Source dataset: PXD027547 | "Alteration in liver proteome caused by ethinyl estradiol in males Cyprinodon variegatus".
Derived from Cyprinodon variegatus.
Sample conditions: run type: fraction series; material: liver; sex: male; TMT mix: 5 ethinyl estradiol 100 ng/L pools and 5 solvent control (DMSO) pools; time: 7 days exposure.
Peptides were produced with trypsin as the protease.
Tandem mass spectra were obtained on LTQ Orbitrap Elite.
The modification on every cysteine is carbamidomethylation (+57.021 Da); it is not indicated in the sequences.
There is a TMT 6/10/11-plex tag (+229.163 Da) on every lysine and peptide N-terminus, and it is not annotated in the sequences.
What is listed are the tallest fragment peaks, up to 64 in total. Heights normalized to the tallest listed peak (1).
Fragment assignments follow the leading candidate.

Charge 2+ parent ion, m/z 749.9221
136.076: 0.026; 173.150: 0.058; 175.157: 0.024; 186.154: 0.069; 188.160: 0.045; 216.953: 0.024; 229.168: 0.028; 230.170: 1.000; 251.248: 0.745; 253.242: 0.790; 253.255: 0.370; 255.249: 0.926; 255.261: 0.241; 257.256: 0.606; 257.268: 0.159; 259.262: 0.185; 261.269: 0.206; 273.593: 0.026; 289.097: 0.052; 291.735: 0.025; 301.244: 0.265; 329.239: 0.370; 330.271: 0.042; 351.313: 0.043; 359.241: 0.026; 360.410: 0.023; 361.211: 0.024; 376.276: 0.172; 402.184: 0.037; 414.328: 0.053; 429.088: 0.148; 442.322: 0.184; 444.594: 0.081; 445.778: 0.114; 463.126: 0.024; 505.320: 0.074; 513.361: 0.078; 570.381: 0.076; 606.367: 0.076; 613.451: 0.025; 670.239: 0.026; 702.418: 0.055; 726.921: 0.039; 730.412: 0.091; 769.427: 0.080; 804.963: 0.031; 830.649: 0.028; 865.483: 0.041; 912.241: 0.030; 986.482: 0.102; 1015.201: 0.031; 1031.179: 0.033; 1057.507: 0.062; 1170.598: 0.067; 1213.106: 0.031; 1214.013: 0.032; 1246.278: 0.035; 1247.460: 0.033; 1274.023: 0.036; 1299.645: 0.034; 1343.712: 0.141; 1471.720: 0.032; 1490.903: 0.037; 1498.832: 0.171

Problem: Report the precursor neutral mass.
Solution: 1497.830 Da, obtained as 2 × (m/z − 1.00728).

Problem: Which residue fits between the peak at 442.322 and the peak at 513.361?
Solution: Observed 71.039, residue mass 71.037, matched to alanine (A).

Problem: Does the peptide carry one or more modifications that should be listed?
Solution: Negative.

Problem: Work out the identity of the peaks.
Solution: 376.276 = y1 +K; 505.320 = y2 +E; 606.367 = y3 +T; 769.427 = y4 +Y; 986.482 = y6 +GC; 1170.598 = y8 +IA; 329.239 = b1 +V; 442.322 = b2 +I; 513.361 = b3 +A; 570.381 = b4 +G; 730.412 = b5 +C; 301.244 = a1; 414.328 = a2; 702.418 = a5; 1498.832 = p; 289.097 = AGC internal; 402.184 = IAGC internal; 136.076 = imm. Y; 230.170 = whole tag

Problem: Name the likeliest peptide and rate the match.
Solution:
1) VIAGCYTEK [0.99]

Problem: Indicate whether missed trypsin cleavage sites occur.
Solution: No, none.

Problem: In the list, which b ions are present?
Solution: b1, b2, b3, b4 and b5.